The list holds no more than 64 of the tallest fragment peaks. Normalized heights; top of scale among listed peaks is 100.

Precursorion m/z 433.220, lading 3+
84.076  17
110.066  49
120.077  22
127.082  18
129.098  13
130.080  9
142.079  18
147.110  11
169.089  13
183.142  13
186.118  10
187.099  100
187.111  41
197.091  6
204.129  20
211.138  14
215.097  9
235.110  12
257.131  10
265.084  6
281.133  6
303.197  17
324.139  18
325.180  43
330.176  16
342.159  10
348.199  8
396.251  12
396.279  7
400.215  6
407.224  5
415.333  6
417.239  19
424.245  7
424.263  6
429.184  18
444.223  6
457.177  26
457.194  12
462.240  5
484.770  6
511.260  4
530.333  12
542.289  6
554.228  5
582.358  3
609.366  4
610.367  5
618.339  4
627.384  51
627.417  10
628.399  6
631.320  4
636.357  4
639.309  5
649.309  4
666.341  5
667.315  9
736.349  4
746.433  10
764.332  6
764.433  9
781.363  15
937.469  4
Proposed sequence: DVDGFHPLNVGK
Assignment confidence: almost certain
Formula: C58H88N16O18
Monoisotopic mass: 1296.6463 Da
Explained intensity: 23%
Cleavages seen: 8 of 11
Protein match: Bifunctional protein FolD (folD, P54382)
Residues: 118-129
Species: Bacillus subtilis
Neutral mass: 1296.638 Da
Order not fixed by the main ion series: D1-V2, G4-F5, V10-G11
Interpreted peaks:
147.110,y1
187.111,a2
197.091,b2-H2O
303.197,y3
348.199,internal-HPL
400.215,y4-NH3
417.239,y4
484.770,y9^2+
530.333,y5
542.289,y10^2+
610.367,y6-NH3
627.384,y6
764.433,y7

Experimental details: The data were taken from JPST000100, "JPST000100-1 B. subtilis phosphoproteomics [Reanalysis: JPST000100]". The sample under study is from Bacillus subtilis. Conditions of this sample: extract: phosphopeptide enrichment. Proteolysis was carried out with trypsin. Acquisition instrument: TripleTOF 5600.